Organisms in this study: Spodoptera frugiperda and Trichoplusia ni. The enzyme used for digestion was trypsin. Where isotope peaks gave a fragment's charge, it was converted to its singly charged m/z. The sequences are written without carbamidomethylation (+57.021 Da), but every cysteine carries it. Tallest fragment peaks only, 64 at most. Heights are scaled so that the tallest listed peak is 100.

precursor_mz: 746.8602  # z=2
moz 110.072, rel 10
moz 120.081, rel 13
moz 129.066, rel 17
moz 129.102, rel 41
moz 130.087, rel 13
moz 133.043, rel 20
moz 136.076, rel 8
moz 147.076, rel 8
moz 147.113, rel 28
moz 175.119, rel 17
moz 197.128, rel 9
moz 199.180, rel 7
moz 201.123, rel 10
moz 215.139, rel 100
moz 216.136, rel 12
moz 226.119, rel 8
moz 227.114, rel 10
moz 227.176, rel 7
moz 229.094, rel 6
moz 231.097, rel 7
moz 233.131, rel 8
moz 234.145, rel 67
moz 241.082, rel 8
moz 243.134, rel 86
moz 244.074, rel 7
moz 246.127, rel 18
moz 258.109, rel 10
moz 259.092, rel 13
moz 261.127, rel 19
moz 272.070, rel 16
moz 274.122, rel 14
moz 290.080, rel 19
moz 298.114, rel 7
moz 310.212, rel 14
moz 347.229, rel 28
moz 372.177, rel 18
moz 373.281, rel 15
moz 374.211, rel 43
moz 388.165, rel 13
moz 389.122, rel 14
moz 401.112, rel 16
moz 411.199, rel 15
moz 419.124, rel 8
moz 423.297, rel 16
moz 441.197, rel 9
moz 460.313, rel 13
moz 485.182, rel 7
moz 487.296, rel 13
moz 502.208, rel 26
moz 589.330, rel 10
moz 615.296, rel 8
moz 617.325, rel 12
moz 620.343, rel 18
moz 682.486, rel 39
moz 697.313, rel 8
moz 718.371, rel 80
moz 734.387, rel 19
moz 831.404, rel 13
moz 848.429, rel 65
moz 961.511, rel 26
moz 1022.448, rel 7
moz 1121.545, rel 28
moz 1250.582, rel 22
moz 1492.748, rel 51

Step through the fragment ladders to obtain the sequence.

The precursor sits at m/z 746.8602 with charge 2+, so the neutral mass is 1491.706 Da.

Take water plus a proton (19.018) as the start and read the y series from the C-terminus:
y1 147.113: +128.095 = K
y2 234.145: +87.032 = S
y3 347.229: +113.084 = L/I
y4 460.313: +113.084 = L/I
y5 620.343: +160.030 = C(+57.02)
y6 734.387: +114.044 = N
y7 848.429: +114.042 = N
y8 961.511: +113.082 = L/I
y9 1121.545: +160.034 = C(+57.02)
y10 1250.582: +129.037 = E
From: last y ion; to: whole peptide (MH+); difference: 242.13 = a gap that could be E + L/I, or K + N

b series, read from the N-terminus, beginning at a proton (1.007):
b2 243.134: +242.127 = a gap that could be E + L/I, or K + N
b3 372.177: +129.043 = E

Partial sequence: [242.127 Da]ECLNNCLLSK. Any L could be I.

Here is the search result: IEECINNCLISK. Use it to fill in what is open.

242.127 Da is IE, whose residues add up to 242.127.
Its calculated mass is 1491.706 Da, and the precursor gives 1491.706.

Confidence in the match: 99%
Identified fragments:
m/z 147.11: y1
m/z 234.15: y2
m/z 347.23: y3
m/z 460.31: y4
m/z 620.34: y5
m/z 734.39: y6
m/z 848.43: y7
m/z 961.51: y8
m/z 1121.55: y9
m/z 1250.58: y10
m/z 243.13: b2
m/z 372.18: b3
m/z 129.10: y1-H2O
m/z 130.09: y1-NH3
m/z 216.14: y2-H2O
m/z 831.40: y7-NH3
m/z 215.14: a2
m/z 199.18: int(LI-CO)
m/z 201.12: int(IS)
m/z 227.18: int(LI)
m/z 229.09: int(NN)
m/z 231.10: int(EE-CO)
m/z 241.08: int(EE-H2O)
m/z 246.13: int(CI-CO)
m/z 259.09: int(EE)
m/z 272.07: int(EC-H2O)
m/z 274.12: int(CI)
m/z 290.08: int(EC)
m/z 388.17: int(CIN)
m/z 389.12: int(NNC)
m/z 401.11: int(EEC-H2O)
m/z 419.12: int(EEC)
m/z 502.21: int(CINN)
m/z 133.04: immonium C(cam)